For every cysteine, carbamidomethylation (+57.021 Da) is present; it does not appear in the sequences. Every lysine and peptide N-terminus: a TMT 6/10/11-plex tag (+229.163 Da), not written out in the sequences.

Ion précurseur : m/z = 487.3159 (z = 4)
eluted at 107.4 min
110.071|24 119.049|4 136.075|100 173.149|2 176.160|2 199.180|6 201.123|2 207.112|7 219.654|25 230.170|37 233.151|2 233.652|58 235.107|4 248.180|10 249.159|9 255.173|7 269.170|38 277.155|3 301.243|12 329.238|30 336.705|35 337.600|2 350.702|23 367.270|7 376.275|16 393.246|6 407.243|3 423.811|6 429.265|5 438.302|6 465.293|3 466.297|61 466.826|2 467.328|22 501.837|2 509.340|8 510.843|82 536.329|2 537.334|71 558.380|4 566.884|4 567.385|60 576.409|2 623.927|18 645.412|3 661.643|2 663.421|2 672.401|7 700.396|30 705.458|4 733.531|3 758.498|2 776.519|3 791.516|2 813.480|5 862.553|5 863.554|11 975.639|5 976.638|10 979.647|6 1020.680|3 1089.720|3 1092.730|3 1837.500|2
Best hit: VHAYIISSLKK
Assignment confidence: very strong
Formula: C83[13C]12H159N18[15N]3O21 | Theoretical neutral mass: 1945.2333 Da | Precursor mass error: +0.6 ppm | Matched intensity: 81% | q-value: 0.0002 | Residues the ladder does not order: none
Peaks accounted for: y1 (376.275), y2 (733.531), y2++ (367.270), y3++ (423.811), y4++ (467.328), y5 (1020.680), y5++ (510.843), y6++ (567.385), y7++ (623.927), y8++ (705.458), b1 (329.238), b2 (466.297), b2++ (233.652), b3 (537.334), b3++ (269.170), b4 (700.396), b4++ (350.702), b5 (813.480), b5++ (407.243), y5-H2O++ (501.837), y6-H2O++ (558.380), a1 (301.243), a2 (438.302), a3 (509.340), a4 (672.401), IS internal (201.123), AY-CO internal (207.112), AY internal (235.107), YI-CO internal (249.159), YI internal (277.155), SSLK internal (645.412), H immonium (110.071), Y immonium (136.075), intact tag (230.170)

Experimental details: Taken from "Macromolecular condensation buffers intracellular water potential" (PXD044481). The sample was prepared from Mus musculus. Recorded for this sample: material: primary lung fibroblasts; tmt channels: control, hypoosmotic, hyperosmotic, low temperature, high temperature (duplicates) mixed in one run. Proteolysis was carried out with trypsin. MS instrument: Q Exactive | fragmentation: HCD.